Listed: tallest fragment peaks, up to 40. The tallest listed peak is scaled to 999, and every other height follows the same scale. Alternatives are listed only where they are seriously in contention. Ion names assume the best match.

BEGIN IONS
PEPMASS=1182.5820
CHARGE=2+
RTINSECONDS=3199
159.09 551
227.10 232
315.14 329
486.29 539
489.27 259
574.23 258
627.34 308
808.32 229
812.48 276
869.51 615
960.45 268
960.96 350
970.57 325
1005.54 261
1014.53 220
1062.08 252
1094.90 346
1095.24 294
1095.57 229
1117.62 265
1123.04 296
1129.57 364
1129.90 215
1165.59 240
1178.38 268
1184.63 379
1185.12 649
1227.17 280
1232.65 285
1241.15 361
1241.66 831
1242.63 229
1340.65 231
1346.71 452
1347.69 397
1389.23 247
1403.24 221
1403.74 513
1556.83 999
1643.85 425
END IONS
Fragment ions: y4 489.27, y7 +PLL 812.48, y8 +G 869.51, y9 +T 970.57, y10 +F 1117.62, y11 +D 1232.65, y12 +N 1346.71, y14 +PL 1556.83, y15 +S 1643.85, b5 574.23, b7 +FS 808.32, imm(W) 159.09
Match: SDWQGFSPLNDFTGPLLDNLK
Confidence in the match: confident, 99%
Molecular formula: C108H158N26O34 | Precursor mass error: +2.6 ppm | Explained intensity: 35% | Bonds covered: 10 of 20 | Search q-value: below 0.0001 | Protein match: Phosphate acetyltransferase (Amuc_1428, B2UKX7) | Location: 2-22 | Organism: Akkermansia muciniphila

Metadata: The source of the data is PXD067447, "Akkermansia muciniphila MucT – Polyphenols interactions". Origin (species): Akkermansia muciniphila ATCC BAA-835. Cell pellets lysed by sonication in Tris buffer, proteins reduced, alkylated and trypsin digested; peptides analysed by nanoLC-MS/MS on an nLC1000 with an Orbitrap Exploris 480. Sample details: strain: MucT (ATCC BAA-835); material: cells; medium: basal medium; treatment: vehicle control; time: 12 h. Peptides were generated by digestion with trypsin. The instrument in this experiment was Orbitrap Exploris 480; ions were fragmented by HCD.